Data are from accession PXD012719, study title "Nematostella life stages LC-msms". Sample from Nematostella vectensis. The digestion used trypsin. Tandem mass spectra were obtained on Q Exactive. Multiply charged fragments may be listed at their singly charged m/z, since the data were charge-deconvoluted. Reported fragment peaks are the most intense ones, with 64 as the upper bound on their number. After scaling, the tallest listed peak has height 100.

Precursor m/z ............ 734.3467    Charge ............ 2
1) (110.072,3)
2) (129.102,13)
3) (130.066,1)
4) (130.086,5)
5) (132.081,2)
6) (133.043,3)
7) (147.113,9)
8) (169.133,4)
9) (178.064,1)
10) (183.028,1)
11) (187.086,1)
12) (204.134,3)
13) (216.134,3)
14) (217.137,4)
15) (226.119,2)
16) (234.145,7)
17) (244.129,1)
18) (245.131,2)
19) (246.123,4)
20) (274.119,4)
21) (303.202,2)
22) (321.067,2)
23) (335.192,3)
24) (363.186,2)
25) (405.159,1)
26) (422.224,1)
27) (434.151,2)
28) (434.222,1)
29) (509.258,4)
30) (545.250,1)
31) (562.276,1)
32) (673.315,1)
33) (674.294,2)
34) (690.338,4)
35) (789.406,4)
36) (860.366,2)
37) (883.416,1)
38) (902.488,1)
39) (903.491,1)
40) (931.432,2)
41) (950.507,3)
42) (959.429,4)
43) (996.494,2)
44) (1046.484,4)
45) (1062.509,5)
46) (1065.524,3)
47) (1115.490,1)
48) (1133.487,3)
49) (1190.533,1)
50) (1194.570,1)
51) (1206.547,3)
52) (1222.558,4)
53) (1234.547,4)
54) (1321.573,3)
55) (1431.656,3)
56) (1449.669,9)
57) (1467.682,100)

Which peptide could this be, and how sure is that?
SWEDRWVSSTSK
Chance of being right: 0.99

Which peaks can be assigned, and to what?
{"y1": 147.113, "y2": 234.145, "y3": 335.192, "y4": 422.224, "y5": 509.258, "y8": 950.507, "y9": 1065.524, "y10": 1194.570, "b2": 274.119, "b5": 674.294, "b6": 860.366, "b7": 959.429, "b8": 1046.484, "b9": 1133.487, "b10": 1234.547, "b11": 1321.573, "y1-18": 129.102, "y1-17": 130.086, "y2-18": 216.134, "b9-18": 1115.490, "a2": 246.123, "a10": 1206.547, "precursor": 1467.682}